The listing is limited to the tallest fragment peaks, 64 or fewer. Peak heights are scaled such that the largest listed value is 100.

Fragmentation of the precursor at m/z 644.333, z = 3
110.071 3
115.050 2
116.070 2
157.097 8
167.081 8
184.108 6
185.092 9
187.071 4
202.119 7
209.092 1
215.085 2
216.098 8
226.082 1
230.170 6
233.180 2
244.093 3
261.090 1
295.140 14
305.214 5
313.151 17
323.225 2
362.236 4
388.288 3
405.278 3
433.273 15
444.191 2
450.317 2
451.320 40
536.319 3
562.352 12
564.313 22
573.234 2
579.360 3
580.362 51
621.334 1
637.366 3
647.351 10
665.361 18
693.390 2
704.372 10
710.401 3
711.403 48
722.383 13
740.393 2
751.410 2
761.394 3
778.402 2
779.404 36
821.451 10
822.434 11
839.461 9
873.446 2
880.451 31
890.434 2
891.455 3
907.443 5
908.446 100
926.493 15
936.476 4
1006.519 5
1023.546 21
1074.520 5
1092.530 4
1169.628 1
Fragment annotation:
mz,ion
115.050,GG internal
157.097,PS-CO internal
167.081,PS-H2O internal
185.092,PS internal
187.071,GE internal
216.098,SQ internal
226.082,GGE-H2O internal
244.093,GGE internal
261.090,ME internal
295.140,PSQ-H2O internal
305.214,intact tag
313.151,PSQ internal
362.236,b1
405.278,a2
433.273,b2
444.191,PSQM internal
451.320,y1
536.319,a3
562.352,y2-H2O
564.313,b3
573.234,PSQME internal
580.362,y2
637.366,a4
647.351,b4-H2O
665.361,b4
693.390,y3-H2O
704.372,b5-H2O
711.403,y3
722.383,b5
751.410,a6
761.394,b6-H2O
779.404,b6
821.451,y4-H2O
822.434,y4-NH3
839.461,y4
880.451,a7
890.434,b7-H2O
908.446,b7
926.493,y5
1006.519,y6-NH3
1023.546,y6
1074.520,b9-H2O
1092.530,b9
Best match: (+304.21)-GAMTGGEPSQMEK(+304.21)
Est. probability: 0.99
Modified residues: a TMTpro tag on the N-terminus and a TMTpro tag on K13 | Elemental formula: C68[13C]14H137N17[15N]4O27S2 | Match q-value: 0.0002 | Protein: MAP7 domain-containing protein 2 (Map7d2, D4A4L4) | Species: Rattus norvegicus | Measured neutral mass: 1929.977 Da

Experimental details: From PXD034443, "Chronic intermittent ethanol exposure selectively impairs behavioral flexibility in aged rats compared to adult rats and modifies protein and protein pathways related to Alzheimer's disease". Material from Rattus norvegicus was analysed. Digestion protease: trypsin. These spectra were measured on Q Exactive HF.